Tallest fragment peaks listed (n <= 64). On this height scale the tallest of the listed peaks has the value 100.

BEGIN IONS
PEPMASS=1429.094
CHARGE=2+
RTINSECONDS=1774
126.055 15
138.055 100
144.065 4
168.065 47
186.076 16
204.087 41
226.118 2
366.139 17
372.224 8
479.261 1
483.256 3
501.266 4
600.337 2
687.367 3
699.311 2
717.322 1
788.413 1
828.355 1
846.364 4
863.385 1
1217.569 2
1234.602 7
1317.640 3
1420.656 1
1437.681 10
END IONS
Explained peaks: 138.055 [oxonium HexNAc fragment], 144.065 [oxonium HexNAc fragment], 168.065 [oxonium HexNAc-2H2O], 186.076 [oxonium HexNAc-H2O], 204.087 [oxonium HexNAc], 226.118 [internal PQ], 366.139 [oxonium HexHexNAc], 372.224 [y3], 483.256 [y4-H2O], 501.266 [y4], 600.337 [y5], 687.367 [y6], 717.322 [b7-NH3], 788.413 [y7], 846.364 [b8-NH3], 863.385 [b8], 1234.602 [Y0], 1437.681 [Y1]
Candidate: FANNTSVEPQK, carrying an N-glycan of composition HexNAc4Hex5 (+1622.582 Da) at an undetermined site
How sure: 90%
Precursor neutral mass: 2856.173 Da

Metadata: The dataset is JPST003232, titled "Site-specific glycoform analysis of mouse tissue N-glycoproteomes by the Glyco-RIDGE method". The analysed material came from Mus musculus. The study maps site-specific N-glycoforms across six mouse tissues (kidney, liver, pancreas, spleen, stomach, testis) to compare glycan heterogeneity between tissues. It uses an MS1-based glycopeptide detection method (Glyco-RIDGE). Glycopeptides were desialylated and some were fractionated on reversed-phase (ODS) before LC-MS. Tissue proteins digested, glycopeptides enriched and desialylated (sialidase), optionally fractionated on ODS; analysed on monolithic column nanoLC with LTQ Orbitrap Velos, data-dependent HCD. Sample details: material: pancreas. Proteolytic enzyme: trypsin. Instrument used: LTQ Orbitrap Velos.